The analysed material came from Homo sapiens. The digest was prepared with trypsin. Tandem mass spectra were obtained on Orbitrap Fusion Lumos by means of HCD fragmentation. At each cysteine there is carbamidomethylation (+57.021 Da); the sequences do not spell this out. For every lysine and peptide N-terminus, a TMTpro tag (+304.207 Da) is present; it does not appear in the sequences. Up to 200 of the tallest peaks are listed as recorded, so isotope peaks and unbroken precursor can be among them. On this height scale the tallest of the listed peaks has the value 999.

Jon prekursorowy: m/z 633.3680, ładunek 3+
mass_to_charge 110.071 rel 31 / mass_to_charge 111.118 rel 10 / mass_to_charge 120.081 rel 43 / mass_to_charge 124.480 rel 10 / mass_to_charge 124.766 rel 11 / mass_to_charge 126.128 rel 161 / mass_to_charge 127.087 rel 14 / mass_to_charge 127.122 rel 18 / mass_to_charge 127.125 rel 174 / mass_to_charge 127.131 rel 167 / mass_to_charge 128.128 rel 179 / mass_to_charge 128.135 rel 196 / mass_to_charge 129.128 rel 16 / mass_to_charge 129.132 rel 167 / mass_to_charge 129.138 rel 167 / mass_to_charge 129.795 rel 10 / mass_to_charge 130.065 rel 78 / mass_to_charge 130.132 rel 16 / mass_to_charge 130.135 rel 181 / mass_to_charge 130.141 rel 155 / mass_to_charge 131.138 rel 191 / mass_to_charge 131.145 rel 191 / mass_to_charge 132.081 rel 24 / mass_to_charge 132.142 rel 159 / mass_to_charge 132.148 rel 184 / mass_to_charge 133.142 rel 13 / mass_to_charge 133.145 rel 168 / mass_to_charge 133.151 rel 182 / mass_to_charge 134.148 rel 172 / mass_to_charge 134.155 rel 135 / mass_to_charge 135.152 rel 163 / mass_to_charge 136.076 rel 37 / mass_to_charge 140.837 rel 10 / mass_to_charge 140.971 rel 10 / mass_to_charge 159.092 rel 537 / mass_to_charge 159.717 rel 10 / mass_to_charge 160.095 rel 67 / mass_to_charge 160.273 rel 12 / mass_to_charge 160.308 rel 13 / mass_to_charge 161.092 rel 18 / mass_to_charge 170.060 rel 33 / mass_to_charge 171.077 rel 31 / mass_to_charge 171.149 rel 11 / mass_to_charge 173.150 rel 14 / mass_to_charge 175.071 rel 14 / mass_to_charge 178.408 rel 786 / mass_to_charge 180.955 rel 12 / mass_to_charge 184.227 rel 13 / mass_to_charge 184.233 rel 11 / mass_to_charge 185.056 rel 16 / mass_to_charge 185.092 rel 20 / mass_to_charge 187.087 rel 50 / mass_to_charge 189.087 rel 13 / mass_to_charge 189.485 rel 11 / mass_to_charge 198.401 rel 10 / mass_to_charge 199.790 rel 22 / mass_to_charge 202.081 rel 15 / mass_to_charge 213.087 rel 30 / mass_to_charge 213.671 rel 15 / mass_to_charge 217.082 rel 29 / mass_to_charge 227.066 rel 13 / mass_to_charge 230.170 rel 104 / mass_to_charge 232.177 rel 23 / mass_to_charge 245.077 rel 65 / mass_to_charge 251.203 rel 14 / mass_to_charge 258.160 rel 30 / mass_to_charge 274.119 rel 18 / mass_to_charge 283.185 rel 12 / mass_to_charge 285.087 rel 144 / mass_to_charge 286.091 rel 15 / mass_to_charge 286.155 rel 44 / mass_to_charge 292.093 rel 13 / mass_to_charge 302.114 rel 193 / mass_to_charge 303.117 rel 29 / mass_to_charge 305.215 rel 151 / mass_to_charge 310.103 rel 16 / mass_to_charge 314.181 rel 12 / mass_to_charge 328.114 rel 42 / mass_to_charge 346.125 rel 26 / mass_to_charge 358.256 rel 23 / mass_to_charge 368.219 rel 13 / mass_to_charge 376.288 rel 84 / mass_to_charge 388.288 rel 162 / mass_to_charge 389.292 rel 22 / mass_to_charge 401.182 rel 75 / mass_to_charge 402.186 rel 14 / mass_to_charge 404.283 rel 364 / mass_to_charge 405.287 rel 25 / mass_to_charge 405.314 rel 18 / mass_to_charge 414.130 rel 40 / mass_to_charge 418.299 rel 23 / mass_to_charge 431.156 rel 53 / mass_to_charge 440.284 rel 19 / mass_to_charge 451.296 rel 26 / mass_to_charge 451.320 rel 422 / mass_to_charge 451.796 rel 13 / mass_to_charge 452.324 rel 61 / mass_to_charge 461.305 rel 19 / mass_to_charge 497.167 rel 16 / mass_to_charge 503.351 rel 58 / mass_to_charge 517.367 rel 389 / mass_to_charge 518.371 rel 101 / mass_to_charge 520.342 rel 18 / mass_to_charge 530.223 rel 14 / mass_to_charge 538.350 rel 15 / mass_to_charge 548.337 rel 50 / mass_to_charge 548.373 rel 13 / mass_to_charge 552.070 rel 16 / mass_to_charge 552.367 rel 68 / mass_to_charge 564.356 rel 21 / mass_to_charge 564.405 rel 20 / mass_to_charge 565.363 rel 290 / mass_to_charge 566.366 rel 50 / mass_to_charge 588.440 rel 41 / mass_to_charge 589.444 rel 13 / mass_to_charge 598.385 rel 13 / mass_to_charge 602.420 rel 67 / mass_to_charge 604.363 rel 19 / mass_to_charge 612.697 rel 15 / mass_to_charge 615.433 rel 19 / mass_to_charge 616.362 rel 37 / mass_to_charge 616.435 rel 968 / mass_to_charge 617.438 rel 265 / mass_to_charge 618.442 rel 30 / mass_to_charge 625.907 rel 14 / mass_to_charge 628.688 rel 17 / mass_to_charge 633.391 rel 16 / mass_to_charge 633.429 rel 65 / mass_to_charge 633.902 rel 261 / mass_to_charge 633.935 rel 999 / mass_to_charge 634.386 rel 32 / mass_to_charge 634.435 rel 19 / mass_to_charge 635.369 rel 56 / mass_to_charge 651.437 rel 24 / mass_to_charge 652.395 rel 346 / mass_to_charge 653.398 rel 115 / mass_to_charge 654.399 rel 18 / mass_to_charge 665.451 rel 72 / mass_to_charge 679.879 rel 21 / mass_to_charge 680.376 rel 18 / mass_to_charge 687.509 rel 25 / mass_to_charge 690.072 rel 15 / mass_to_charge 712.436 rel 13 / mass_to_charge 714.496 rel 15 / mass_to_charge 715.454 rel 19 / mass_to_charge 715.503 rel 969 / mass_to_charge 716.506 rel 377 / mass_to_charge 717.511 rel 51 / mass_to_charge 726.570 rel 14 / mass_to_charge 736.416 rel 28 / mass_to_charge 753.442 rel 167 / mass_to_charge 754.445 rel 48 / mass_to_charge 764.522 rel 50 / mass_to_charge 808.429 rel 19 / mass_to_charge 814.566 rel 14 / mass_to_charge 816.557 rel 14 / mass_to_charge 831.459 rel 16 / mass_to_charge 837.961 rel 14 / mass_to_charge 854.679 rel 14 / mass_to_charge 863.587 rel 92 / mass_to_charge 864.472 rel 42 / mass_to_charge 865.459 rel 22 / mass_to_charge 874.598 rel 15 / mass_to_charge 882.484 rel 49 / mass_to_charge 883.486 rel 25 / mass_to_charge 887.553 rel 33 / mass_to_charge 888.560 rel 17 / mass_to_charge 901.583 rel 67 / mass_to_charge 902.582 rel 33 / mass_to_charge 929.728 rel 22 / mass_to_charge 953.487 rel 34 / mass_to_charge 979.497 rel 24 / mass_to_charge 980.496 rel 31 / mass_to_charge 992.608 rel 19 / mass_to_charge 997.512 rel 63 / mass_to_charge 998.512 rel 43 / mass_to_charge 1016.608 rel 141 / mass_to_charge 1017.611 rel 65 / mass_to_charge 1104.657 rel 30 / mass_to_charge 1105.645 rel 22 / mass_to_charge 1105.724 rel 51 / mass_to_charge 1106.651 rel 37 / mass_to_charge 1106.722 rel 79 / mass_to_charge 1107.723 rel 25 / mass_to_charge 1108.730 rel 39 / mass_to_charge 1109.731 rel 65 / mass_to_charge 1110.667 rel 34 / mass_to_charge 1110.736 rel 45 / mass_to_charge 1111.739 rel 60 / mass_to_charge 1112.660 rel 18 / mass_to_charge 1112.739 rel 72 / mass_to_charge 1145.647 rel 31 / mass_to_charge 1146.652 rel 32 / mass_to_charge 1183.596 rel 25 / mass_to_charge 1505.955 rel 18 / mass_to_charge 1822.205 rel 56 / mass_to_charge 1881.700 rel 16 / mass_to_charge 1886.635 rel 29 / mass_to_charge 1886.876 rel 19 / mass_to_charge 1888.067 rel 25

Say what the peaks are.
y1 +K = 451.32 | y2 +N = 565.36 | y2²⁺ = 283.19 | y3 +S = 652.40 | y4 +T = 753.44 | y5 +E = 882.48 | y6 +D = 997.51 | y7 +W = 1183.60 | b1 +V = 404.28 | b2 +L = 517.37 | b3 +V = 616.44 | b4 +V = 715.50 | b5 +W = 901.58 | b6 +D = 1016.61 | b7 +E = 1145.65 | y2-NH3 = 548.34 | y3-H2O = 634.39 | y3-NH3 = 635.37 | y4-NH3 = 736.42 | y4-H2O²⁺ = 368.22 | y5-H2O = 864.47 | y5-NH3 = 865.46 | y6-H2O = 979.50 | a1 = 376.29 | a3 = 588.44 | a4 = 687.51 | int TS-CO = 161.09 | int TS-H2O = 171.08 | int TS = 189.09 | int SN = 202.08 | int DE-CO = 217.08 | int DE-H2O = 227.07 | int DE = 245.08 | int VW-CO = 258.16 | int WD-CO = 274.12 | int VW = 286.16 | int WD = 302.11 | int DET-H2O = 328.11 | int DET = 346.13 | int VWD = 401.18 | int WDE = 431.16 | int VWDE = 530.22 | imm W = 159.09 | cleaved tag = 305.22 | reporter ion = 126.13 | reporter ion = 127.12 | reporter ion = 127.13 | reporter ion = 127.13 | reporter ion = 128.13 | reporter ion = 128.14 | reporter ion = 129.13 | reporter ion = 129.13 | reporter ion = 129.14 | reporter ion = 130.13 | reporter ion = 130.14 | reporter ion = 130.14 | reporter ion = 131.14 | reporter ion = 131.15 | reporter ion = 132.14 | reporter ion = 132.15 | reporter ion = 133.14 | reporter ion = 133.15 | reporter ion = 133.15 | reporter ion = 134.15 | reporter ion = 134.16 | reporter ion = 135.15 | imm W 13C = 160.10 | int WD 13C = 303.12 | int VWD 13C = 402.19 | b1 13C = 405.29 | y1 13C = 452.32 | b2 13C = 518.37 | y2 13C = 566.37 | a3 13C = 589.44 | b3 13C = 617.44 | b3 13C2 = 618.44 | y3 13C = 653.40 | y3 13C2 = 654.40 | b4 13C = 716.51 | b4 13C2 = 717.51 | y4 13C = 754.45 | y5 13C = 883.49 | b5 13C = 902.58 | y6 13C = 998.51 | b6 13C = 1017.61 | b7 13C = 1146.65

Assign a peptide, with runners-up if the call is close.
VLVVWDETSNK (0.99)

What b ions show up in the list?
b1, b2, b3, b4, b5, b6 and b7.

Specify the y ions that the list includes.
y1, y2, y3, y4, y5, y6 and y7.

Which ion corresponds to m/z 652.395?
Peak at m/z 652.395, assigned y3: the last 3 residues (SNK), charge 1+.